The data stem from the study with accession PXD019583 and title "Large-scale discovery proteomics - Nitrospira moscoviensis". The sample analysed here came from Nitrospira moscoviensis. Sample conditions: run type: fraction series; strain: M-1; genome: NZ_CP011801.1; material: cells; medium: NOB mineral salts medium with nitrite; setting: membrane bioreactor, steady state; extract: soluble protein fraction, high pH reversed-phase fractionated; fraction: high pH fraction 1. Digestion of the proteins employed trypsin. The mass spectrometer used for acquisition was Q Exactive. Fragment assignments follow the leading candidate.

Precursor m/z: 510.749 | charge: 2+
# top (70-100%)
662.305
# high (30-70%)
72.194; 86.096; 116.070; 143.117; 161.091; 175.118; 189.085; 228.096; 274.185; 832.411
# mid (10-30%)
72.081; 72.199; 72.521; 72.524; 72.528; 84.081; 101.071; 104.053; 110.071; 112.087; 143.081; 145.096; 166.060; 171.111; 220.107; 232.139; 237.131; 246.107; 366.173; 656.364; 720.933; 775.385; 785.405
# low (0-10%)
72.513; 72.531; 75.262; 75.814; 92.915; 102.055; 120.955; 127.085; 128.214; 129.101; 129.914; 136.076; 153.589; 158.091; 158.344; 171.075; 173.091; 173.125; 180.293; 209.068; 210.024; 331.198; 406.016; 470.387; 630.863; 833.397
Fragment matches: 175.118 = y1 +R, 662.305 = y6, 775.385 = y7 +I, 832.411 = y8 +G, 189.085 = b2 +ST, 246.107 = b3 +G, 158.091 = y1-NH3, 171.075 = b2-H2O, 228.096 = b3-H2O, 161.091 = a2, 86.096 = imm L/I, 102.055 = imm E, 112.087 = imm R-NH3
Matches: {"STGIGEETAR": "90%"}
Mods: none | Calculated monoisotopic mass: 1019.4884 Da | Intensity explained: 40% | Protein match: Putative ATP-dependent DNA helicase Lhr (NITMOv2_1042, A0A0K2G950) | Taxon: Nitrospira moscoviensis | Observed mass: 1019.483 Da | Order not fixed by the main ion series: S1-T2, G5-A9